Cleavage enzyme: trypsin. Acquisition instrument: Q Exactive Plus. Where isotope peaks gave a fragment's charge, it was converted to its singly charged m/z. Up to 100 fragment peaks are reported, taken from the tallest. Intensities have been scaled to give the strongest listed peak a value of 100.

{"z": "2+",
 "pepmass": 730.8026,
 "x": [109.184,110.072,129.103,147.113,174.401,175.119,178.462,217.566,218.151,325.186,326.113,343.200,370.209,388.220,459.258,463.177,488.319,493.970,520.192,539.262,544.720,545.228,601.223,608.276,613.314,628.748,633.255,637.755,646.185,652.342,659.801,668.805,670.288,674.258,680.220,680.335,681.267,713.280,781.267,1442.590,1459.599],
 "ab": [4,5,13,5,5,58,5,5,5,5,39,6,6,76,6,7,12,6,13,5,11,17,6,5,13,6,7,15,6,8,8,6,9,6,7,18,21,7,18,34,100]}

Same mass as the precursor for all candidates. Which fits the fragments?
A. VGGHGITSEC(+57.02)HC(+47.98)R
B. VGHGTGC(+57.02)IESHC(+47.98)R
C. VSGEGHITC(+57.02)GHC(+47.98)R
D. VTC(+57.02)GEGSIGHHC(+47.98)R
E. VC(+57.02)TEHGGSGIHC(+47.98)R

C

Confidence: 90%
Identified fragments:
- 175.119: y1
- 326.113: y2
- 463.177: y3
- 520.192: y4
- 680.220: y5
- 781.267: y6
- 544.720: y9 2+
- 637.755: y11 2+
- 681.267: y12 2+
- 680.335: b7
- 628.748: y11-H2O 2+
- 652.342: a7
- 110.072: imm H